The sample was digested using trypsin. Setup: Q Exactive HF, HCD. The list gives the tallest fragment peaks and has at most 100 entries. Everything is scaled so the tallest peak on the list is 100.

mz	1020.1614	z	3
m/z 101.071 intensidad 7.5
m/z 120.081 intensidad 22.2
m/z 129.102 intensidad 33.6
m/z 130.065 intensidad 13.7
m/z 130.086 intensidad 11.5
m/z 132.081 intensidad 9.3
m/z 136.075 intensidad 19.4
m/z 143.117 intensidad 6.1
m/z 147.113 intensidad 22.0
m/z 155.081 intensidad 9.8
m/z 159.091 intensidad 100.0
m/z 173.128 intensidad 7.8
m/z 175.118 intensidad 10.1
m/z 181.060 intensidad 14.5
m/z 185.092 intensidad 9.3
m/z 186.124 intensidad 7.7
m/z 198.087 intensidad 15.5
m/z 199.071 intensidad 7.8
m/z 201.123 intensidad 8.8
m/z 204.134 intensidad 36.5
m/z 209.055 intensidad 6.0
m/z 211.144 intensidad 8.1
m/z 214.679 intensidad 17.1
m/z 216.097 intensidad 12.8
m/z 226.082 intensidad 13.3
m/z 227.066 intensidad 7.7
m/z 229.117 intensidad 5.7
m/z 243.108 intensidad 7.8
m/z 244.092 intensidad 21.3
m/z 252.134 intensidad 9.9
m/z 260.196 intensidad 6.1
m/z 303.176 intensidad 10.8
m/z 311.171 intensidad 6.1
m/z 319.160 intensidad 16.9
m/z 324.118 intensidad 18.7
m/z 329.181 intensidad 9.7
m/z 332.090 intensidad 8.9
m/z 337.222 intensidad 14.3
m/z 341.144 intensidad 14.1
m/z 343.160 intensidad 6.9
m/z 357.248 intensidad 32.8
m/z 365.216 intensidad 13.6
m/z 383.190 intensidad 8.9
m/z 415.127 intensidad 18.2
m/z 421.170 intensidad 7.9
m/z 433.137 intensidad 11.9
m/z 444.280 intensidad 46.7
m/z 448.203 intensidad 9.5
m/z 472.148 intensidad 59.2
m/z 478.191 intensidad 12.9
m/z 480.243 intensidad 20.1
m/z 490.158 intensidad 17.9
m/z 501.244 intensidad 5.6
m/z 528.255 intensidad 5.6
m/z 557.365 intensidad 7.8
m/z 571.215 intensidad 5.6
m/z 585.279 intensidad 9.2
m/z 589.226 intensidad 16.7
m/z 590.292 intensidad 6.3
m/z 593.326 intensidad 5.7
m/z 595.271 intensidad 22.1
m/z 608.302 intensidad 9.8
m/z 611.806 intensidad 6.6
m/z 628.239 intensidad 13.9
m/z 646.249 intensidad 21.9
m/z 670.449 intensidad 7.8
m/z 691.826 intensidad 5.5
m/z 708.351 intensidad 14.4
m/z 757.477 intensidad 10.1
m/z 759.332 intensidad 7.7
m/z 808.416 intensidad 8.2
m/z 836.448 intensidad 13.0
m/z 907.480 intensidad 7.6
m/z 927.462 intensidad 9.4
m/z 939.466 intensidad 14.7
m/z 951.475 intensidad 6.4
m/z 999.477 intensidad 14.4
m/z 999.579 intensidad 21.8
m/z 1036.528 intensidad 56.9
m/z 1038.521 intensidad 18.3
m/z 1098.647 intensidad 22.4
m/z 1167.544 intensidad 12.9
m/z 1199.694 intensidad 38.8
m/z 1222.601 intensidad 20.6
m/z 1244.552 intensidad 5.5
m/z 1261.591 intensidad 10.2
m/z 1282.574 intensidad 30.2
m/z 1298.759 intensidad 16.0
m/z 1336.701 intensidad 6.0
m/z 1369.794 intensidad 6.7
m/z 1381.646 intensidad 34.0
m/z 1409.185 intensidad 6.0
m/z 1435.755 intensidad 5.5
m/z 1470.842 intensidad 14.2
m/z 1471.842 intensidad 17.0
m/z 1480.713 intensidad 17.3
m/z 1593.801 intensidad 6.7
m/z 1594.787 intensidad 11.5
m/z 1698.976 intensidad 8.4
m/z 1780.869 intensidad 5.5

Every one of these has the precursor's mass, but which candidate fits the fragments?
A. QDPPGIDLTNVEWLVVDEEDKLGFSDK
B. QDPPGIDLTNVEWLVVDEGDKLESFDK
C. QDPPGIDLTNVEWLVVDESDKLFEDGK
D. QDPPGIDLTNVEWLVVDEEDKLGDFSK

C fits best. Matched b and y fragment ions: 10 for A, 10 for B, 16 for C and 10 for D.

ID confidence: 0.99
Peak annotations: 101.07 a1, 120.08 imm F, 129.10 y1-18, 130.09 y1-17, 147.11 y1, 159.09 imm W, 186.12 y2-18, 204.13 y2, 216.10 a2, 226.08 b2-18, 227.07 b2-17, 244.09 b2, 252.13 internal PPG, 311.17 internal LTN-18, 319.16 y3, 324.12 b3-17, 329.18 internal LTN, 341.14 b3, 343.16 internal NVE, 365.22 internal PPGI, 383.19 internal PGID, 421.17 b4-17, 448.20 y4, 478.19 b5-17, 480.24 internal PPGID, 590.29 b6-18, 593.33 internal PPGIDL, 595.27 y5, 608.30 b6, 708.35 y6, 836.45 y7, 951.48 y8, 1167.54 y10, 1261.59 b12-18, 1282.57 y11, 1381.65 y12, 1480.71 y13, 1593.80 y14